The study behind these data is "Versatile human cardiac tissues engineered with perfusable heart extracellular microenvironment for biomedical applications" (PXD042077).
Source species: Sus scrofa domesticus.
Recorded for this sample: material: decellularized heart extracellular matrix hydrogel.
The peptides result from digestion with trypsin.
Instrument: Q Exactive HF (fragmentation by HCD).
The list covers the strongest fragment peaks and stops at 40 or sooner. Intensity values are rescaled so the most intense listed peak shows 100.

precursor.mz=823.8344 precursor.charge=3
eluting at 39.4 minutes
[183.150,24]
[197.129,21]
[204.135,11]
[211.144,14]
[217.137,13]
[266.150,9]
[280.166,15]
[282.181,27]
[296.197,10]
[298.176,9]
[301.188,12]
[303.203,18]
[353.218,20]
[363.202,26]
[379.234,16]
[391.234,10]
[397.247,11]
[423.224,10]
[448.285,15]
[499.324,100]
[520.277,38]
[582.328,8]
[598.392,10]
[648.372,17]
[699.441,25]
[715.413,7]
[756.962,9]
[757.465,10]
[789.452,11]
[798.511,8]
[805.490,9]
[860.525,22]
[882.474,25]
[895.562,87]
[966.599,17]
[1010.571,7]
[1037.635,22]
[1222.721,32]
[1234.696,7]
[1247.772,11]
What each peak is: 204.135 y2 +GK; 303.203 y3 +V; 499.324 y5 +PV; 598.392 y6 +V; 699.441 y7 +T; 798.511 y8 +V; 895.562 y9 +P; 448.285 y9²⁺; 966.599 y10 +A; 1037.635 y11 +A; 1247.772 y13 +PI; 756.962 y16²⁺ +PPA; 805.490 y17²⁺ +P; 860.525 b8; 1222.721 b12; 211.144 b4-NH3²⁺; 197.129 internal PV; 266.150 internal PPA; 280.166 internal PVT-H2O; 282.181 internal API; 296.197 internal VPV; 298.176 internal PVT; 353.218 internal APIA; 363.202 internal PPPA; 379.234 internal PAPI; 391.234 internal PPPV; 397.247 internal PVTV; 423.224 internal PPVE; 520.277 internal PPPVE; 757.465 y16²⁺ iso1
Sequences that fit:
  VIKPPPVEPPPAPIAAPVTVPVVGK (high, 99%)
Monoisotopic mass: 2468.4771 Da
Backbone bonds with an ion: 12 of 24
Stretches of unproven order: V1-E8, P10-A12, P13-I14, P21-V22, G24-K25